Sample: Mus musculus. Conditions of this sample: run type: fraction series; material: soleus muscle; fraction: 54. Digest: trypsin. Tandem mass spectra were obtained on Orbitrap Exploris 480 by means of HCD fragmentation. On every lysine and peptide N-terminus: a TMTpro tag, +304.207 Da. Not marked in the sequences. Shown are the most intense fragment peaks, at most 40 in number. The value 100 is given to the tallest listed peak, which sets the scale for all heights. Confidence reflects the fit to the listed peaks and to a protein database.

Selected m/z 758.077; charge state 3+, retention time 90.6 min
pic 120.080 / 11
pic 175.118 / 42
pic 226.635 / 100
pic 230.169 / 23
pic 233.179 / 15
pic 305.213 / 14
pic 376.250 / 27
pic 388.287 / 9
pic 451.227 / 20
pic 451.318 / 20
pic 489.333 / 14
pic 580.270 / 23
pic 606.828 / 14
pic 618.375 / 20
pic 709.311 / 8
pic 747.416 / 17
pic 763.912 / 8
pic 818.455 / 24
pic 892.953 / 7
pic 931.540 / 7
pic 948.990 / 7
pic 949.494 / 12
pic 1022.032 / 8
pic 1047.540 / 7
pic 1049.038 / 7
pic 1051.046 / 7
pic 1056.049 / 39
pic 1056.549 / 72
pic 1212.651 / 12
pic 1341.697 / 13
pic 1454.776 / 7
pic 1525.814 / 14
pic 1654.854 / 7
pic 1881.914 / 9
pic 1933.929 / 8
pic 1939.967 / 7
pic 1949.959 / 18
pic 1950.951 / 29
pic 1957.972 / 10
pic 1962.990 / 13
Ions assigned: {"175.118": "y1", "376.250": "b1", "818.455": "b5", "580.270": "y4", "451.227": "y3", "618.375": "b3", "747.416": "b4", "305.213": "whole tag", "489.333": "b2", "606.828": "y7^2", "1525.814": "y10", "1341.697": "y8", "1212.651": "y7", "949.494": "y13^2 iso1", "120.080": "immonium F", "709.311": "y5", "948.990": "y13^2", "931.540": "b6", "1654.854": "y11", "1454.776": "y9"}
Best candidate: ALEEALEAKEEFER (confidence 99%)
Mods: only the fixed ones; Calculated mass: 2271.2244 Da; Protein match: Myosin-10 (Myh10, Q61879); Residues: 1491-1504; Stretches of unproven order: A8-K9, F12-E13